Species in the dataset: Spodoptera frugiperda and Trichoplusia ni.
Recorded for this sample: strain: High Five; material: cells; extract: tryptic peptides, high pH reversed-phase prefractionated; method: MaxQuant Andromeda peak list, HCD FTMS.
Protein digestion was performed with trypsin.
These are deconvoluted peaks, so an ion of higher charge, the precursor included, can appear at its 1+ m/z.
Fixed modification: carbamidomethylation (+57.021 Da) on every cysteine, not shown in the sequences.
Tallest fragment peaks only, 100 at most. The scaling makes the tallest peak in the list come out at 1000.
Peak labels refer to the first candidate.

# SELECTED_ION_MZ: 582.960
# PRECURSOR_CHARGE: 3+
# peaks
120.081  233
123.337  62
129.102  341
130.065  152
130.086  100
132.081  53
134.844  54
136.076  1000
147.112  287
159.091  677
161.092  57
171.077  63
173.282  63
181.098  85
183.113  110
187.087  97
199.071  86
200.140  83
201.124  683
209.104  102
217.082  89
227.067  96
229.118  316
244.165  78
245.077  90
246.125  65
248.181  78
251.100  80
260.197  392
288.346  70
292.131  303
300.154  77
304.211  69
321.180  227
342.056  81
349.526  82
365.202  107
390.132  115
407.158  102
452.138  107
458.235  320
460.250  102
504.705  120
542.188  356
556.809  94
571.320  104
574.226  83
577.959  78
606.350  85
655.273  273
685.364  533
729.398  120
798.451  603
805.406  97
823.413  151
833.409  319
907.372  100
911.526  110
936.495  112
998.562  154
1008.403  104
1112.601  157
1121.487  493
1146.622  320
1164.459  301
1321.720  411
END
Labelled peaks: y1+ +K = 147.11, y3+ +SS = 321.18, y3++ = 161.09, y4+ +H = 458.24, y5+ +I = 571.32, y6+ +N = 685.36, y7+ +L = 798.45, y8+ +L = 911.53, y9+ +S = 998.56, y10+ +N = 1112.60, y10++ = 556.81, y11++ +V = 606.35, b2+ +ED = 245.08, y1-H2O+ = 129.10, y1-NH3+ = 130.09, y12-H2O+ = 1321.72, b2-H2O+ = 227.07, b3-H2O+ = 390.13, a2+ = 217.08, internal DYQ = 407.16, imm(Y) = 136.08
Likeliest peptide: EDYQVNSLLNIHSSK
Probability correct: 0.99
Elemental formula: C75H119N21O27; Theoretical neutral mass: 1745.8584 Da; Explained intensity: 40%; Bond coverage: 11 of 14; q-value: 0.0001; From protein: Uncharacterized protein LOC113501752 (LOC113501752, A0A7E5WDI8); Protein positions: 798-812; Organism: Trichoplusia ni; Stretches of unproven order: E1-D2, Y3-Q4